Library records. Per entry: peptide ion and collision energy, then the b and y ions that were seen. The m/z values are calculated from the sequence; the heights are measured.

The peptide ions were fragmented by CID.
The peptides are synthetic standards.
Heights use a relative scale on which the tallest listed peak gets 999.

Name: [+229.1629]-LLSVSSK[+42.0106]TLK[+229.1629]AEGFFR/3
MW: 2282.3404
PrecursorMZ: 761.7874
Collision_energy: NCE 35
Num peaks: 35
322.187 20 y2
343.254 330 b1
456.338 220 b2
469.256 30 y3
526.277 649 y4
542.311 60 y7²⁺
543.370 220 b3
544.332 70 b8²⁺
598.853 200 y8²⁺
642.439 160 b4
649.377 110 y9²⁺
655.320 140 y5
726.357 270 y6
729.471 220 b5
734.430 150 y10²⁺
777.946 80 y11²⁺
779.503 400 b10²⁺
815.021 300 b11²⁺
816.503 140 b6
821.462 310 y12²⁺
870.996 190 y13²⁺
879.542 609 b12²⁺
908.053 200 b13²⁺
914.512 689 y14²⁺
971.054 999 y15²⁺
981.587 330 b14²⁺
986.608 80 b7
1055.122 460 b15²⁺
1083.615 110 y7
1087.656 130 b8
1196.699 30 y8
1200.740 20 b9
1297.747 60 y9
1467.852 40 y10
1641.916 10 y12

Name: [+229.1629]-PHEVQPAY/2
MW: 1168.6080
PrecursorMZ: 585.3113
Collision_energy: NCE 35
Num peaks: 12
182.081 20 y1
253.118 80 y2
346.700 10 b4²⁺
350.171 999 y3
410.729 230 b5²⁺
459.256 519 b6²⁺
464.282 50 b2
478.230 80 y4
494.774 210 b7²⁺
593.324 30 b3
692.393 180 b4
820.451 929 b5

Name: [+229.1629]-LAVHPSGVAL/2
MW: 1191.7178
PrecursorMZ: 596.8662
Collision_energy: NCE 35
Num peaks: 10
340.690 50 y7²⁺
414.291 20 b2
417.755 70 b6²⁺
446.261 200 y5
495.800 739 b8²⁺
513.360 90 b3
531.319 999 b9²⁺
543.314 260 y6
650.419 410 b4
680.373 10 y7

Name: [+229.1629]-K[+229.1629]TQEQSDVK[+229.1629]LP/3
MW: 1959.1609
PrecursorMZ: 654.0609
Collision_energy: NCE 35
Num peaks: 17
294.218 30 b1²⁺
408.771 121 b3²⁺
473.292 333 b4²⁺
537.321 272 b5²⁺
572.824 121 y8²⁺
580.837 151 b6²⁺
586.413 303 y3
587.428 151 b1
636.854 61 y9²⁺
638.351 999 b7²⁺
685.481 272 y4
688.476 212 b2
800.508 91 y5
866.514 121 b9²⁺
887.540 91 y6
945.577 30 b4
1015.599 30 y7

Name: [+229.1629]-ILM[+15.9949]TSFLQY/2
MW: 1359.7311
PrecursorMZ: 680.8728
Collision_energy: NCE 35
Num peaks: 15
310.140 213 y2
343.254 40 b1
423.224 93 y3
456.338 67 b2
570.292 67 y4
603.374 93 b3
657.324 53 y5
704.421 93 b4
758.372 27 y6
791.453 226 b5
905.407 27 y7
938.522 999 b6
1018.491 13 y8
1051.606 546 b7
1179.665 27 b8

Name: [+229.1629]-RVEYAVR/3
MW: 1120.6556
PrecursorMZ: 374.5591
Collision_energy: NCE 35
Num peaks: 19
173.116 40 y3²⁺
175.119 649 y1
193.639 120 b1²⁺
243.174 40 b2²⁺
254.648 60 y4²⁺
274.187 220 y2
307.695 470 b3²⁺
319.169 150 y5²⁺
345.224 639 y3
386.271 30 b1
389.226 110 b4²⁺
424.745 999 b5²⁺
474.279 909 b6²⁺
485.340 20 b2
508.288 639 y4
637.330 100 y5
736.399 50 y6
777.446 10 b4
848.483 110 b5

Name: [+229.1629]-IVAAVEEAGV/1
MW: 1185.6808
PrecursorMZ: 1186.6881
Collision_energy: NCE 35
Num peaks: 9
343.254 40 b1
442.323 140 b2
513.360 230 b3
584.397 400 b4
683.465 450 b5
812.508 500 b6
941.551 919 b7
1012.588 999 b8
1069.609 430 b9

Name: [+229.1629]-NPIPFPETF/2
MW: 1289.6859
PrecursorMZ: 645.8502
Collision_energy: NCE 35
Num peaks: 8
267.134 50 y2
344.213 30 b1
493.229 500 y4
554.350 999 b3
737.350 799 y6
798.471 709 b5
947.487 20 y8
1024.567 110 b7

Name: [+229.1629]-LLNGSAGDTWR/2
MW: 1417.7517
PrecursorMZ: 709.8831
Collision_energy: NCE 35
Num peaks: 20
317.651 20 y5²⁺
343.254 240 b1
361.198 40 y2
456.338 170 b2
462.246 999 y3
570.381 140 b3
577.273 20 y4
627.403 60 b4
634.294 40 y5
705.331 30 y6
714.435 40 b5
785.472 90 b6
792.363 30 y7
842.493 50 b7
849.385 120 y8
957.520 979 b8
963.428 200 y9
1058.568 160 b9
1076.512 330 y10
1244.647 100 b10